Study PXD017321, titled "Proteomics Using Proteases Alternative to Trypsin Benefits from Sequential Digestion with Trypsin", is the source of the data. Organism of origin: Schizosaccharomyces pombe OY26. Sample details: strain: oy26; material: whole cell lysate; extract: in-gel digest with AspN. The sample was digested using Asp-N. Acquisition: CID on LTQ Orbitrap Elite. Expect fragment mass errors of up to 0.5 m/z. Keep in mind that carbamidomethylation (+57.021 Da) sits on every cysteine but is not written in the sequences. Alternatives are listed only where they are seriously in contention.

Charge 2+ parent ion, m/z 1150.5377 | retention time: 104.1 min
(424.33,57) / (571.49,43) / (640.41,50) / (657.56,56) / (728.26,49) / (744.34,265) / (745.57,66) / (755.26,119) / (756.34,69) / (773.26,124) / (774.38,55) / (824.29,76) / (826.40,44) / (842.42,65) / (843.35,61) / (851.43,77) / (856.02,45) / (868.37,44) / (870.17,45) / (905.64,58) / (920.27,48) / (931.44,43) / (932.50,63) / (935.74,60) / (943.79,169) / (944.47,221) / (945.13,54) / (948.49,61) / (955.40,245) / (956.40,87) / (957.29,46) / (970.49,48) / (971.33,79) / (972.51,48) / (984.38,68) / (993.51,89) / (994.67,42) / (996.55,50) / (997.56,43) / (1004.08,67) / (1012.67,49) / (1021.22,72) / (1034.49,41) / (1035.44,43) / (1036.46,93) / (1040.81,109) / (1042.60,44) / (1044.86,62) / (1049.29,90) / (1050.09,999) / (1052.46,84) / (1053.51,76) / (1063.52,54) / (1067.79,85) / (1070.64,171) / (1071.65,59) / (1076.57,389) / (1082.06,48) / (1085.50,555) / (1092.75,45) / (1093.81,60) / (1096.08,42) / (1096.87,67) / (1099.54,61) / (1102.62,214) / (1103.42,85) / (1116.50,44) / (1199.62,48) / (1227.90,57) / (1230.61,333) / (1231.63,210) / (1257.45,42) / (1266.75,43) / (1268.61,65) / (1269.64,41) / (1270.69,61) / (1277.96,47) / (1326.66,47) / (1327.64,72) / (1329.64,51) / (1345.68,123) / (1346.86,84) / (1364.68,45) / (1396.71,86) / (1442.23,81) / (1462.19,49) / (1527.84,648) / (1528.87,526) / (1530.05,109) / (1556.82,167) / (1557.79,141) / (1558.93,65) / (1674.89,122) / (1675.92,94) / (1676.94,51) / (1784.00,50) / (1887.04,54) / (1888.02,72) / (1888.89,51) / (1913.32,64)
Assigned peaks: 744.34 -> y7, 955.40 -> y9, 1102.62 -> y10, 1230.61 -> y11, 1329.64 -> y12, 1527.84 -> y14, 1674.89 -> y15, 1887.04 -> y17, 773.26 -> b7, 971.33 -> b9, 1070.64 -> b10, 1345.68 -> b12, 1556.82 -> b14, 755.26 -> b7-H2O, 1052.46 -> b10-H2O, 1327.64 -> b12-H2O, 842.42 -> a8, 774.38 -> b7 13C, 956.40 -> y9 13C, 972.51 -> b9 13C, 1071.65 -> b10 13C, 1103.42 -> y10 13C, 1231.63 -> y11 13C, 1346.86 -> b12 13C, 1528.87 -> y14 13C, 1557.79 -> b14 13C, 1675.92 -> y15 13C, 1888.02 -> y17 13C
Proposed peptide: DSPNPDFPTVKFPNPEEEGAL [confident, 99%]
PTMs: none | Formula: C103H150N24O36 | Mass error: -1.6 ppm | Cleavages seen: 8 of 20 | Protein match: Probable phosphoribomutase (SPCC1840.05c, O74478) | Position in protein: 267-287 | Organism: Schizosaccharomyces pombe